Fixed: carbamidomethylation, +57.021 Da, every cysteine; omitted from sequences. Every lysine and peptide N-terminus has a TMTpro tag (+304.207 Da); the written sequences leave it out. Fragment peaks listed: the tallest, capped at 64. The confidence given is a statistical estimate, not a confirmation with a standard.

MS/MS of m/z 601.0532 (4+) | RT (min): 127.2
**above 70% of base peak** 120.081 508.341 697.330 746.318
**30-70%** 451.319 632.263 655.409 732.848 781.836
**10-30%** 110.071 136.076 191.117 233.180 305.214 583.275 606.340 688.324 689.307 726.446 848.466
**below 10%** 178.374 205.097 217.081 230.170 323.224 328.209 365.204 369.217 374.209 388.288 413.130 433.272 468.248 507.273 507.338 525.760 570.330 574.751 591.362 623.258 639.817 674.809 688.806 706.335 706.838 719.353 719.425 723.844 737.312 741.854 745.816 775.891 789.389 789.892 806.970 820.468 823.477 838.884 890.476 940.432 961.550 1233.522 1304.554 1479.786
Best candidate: RFES(ph)EDDIDALAFGK
Estimated probability: 0.99
Modifications: phosphorylation on S4; Chemical formula: C91[13C]14H164N21[15N]4O36P; Calculated monoisotopic mass: 2400.1860 Da; Precursor mass error: -0.9 ppm; Matched intensity: 73%; Bonds covered: 10 of 14; From protein: Stabilin-2 (Stab2, Q8R4U0); Position in protein: 2500-2514; Order not fixed by the main ion series: R1-E3, S4-D6
Marked peaks:
y1	451.319
y2	508.341
y3	655.409
y3++	328.209
y4	726.446
b3++	369.217
b6++	574.751
b7++	632.263
b8++	688.806
b9++	746.318
b10++	781.836
b2-NH3	591.362
b5-H3PO4++	468.248
b6-H3PO4++	525.760
b7-H3PO4++	583.275
b7-H2O++	623.258
b8-H3PO4++	639.817
b9-H3PO4++	697.330
b9-H2O++	737.312
b10-H3PO4++	732.848
b11-H3PO4++	789.389
int(FG)	205.097
Imm-F	120.081
intact tag	305.214
b8++ 13C	689.307
b11-H3PO4++ 13C	789.892

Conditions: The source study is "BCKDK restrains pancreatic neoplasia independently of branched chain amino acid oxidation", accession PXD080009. The sample derives from Mus musculus. Sample details: material: pancreas tissue; extract: phosphopeptide enrichment (Fe-NTA). Proteolytic enzyme: trypsin. The fragmentation method was HCD, and the measurements were made on Orbitrap Fusion Lumos.